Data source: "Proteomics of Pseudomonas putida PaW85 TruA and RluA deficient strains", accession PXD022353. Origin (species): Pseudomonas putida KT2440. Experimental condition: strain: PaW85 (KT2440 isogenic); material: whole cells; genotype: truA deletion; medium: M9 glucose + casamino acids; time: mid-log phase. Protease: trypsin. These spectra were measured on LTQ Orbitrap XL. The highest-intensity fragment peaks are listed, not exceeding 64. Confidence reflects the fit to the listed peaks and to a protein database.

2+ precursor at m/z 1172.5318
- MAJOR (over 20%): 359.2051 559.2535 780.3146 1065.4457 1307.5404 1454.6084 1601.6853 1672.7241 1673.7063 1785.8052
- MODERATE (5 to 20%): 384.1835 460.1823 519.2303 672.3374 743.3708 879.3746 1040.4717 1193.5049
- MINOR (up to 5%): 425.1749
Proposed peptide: AAEGMVLAFFNQGEVC[Carbamidomethyl]TC[Carbamidomethyl]PSR
Assignment confidence: 99%
Modifications: carbamidomethylation on C16 and carbamidomethylation on C18
Molecular formula: C99H154N28O32S3
Monoisotopic mass: 2343.0446 Da
Error: +1.9 ppm
Explained intensity: 85%
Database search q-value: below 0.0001
Protein match: Aldehyde dehydrogenase (aldB-I, Q88QE9)
Residues: 286-306
Taxon: Pseudomonas putida
What each peak is: {"y3": 359.2051, "b5": 460.1823, "y4": 519.2303, "b6": 559.2535, "b7": 672.3374, "b8": 743.3708, "y6": 780.3146, "y7": 879.3746, "y9": 1065.4457, "y10": 1193.5049, "y11": 1307.5404, "y12": 1454.6084, "y13": 1601.6853, "y14": 1672.7241, "y15": 1785.8052}